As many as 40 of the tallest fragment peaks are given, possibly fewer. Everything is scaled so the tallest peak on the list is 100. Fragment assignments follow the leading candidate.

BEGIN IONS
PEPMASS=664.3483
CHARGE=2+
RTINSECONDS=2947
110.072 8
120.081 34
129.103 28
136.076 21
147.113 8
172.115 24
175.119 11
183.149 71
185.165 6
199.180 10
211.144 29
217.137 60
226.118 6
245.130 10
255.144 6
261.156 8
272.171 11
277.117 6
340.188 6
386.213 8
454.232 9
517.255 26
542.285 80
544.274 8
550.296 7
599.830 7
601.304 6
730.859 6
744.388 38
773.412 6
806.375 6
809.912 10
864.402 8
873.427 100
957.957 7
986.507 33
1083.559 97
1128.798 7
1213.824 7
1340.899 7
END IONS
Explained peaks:
y(1) +R 175.12
y(2) +P 272.17
y(3) +N 386.21
y(4) +M 517.26
y(6) +NL 744.39
y(7) +E 873.43
y(8) +I 986.51
y(9) +P 1083.56
y(9)(2+) 542.29
b(2) +MI 245.13
y(2)-NH3 255.14
a(2) 217.14
internal-IP-CO 183.15
internal-IP 211.14
internal-PIE 340.19
internal-PIEN 454.23
Call: MIPIENLMNPR
Match probability: 0.99
Mods: none; Calculated monoisotopic mass: 1326.6788 Da; Share of listed intensity explained: 70%; Backbone bonds with an ion: 8 of 10; Protein: Prolow-density lipoprotein receptor-related protein 1 (LRP1, Q07954); Location: 552-562; Neutral mass: 1326.682 Da; Order not shown by the fragments: M1-I2, N6-L7

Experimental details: Organism of origin: Homo sapiens. The data were collected using HCD fragmentation.